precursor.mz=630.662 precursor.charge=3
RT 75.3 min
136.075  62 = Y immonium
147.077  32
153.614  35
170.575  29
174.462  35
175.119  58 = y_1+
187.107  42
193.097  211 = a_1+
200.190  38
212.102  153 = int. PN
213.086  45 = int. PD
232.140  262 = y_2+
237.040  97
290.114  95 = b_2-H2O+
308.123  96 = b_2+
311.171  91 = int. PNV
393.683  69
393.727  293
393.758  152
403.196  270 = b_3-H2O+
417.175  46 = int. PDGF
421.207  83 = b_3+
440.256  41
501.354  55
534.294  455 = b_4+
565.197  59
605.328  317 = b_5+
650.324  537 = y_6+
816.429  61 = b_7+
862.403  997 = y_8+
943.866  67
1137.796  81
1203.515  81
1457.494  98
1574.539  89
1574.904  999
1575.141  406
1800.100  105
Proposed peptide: (cam)-YSILAPNVIPDGFVDGR
Assignment confidence: likely, 75%

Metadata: The sample was obtained from Schistosoma mansoni. Sample conditions: material: esophageal fragment of adult worm; time: adult, 45 days after mouse infection. Enzymatic digestion was performed using trypsin. Mass spectrometer used: Q Exactive HF.